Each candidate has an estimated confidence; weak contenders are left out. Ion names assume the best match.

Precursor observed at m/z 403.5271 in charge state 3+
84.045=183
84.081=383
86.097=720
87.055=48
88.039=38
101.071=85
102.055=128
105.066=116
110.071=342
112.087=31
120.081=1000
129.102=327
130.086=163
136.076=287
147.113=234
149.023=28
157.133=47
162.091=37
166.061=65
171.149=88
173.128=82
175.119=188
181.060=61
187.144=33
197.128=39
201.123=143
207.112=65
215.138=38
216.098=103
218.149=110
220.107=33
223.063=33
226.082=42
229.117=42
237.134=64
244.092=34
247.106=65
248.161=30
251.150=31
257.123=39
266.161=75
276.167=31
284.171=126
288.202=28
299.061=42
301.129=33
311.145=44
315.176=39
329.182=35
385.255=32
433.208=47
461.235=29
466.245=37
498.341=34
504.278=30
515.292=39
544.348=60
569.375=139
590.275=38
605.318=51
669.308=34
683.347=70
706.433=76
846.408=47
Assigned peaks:
- 147.113: y1 +K
- 284.171: y2 +H
- 683.347: y6
- 846.408: y7 +Y
- 129.102: y1-H2O
- 130.086: y1-NH3
- 266.161: y2-H2O
- 207.112: a2
- 216.098: int(SQ)
- 251.150: int(LH)
- 84.045: imm Q-NH3
- 84.081: imm K-NH3
- 86.097: imm L/I
- 87.055: imm N
- 88.039: imm D
- 101.071: imm Q
- 110.071: imm H
- 120.081: imm F
- 136.076: imm Y
Suggested sequence: FSQYGDNLHK
Confidence in the match: 90%
Also possible: none close
Matched intensity: 63%
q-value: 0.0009
Measured neutral mass: 1207.559 Da

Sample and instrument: Biological source: Schistosoma mansoni. The sample: material: male posterior third (back end); time: adult, 45 days after mouse infection; sex: male. The digesting enzyme was trypsin.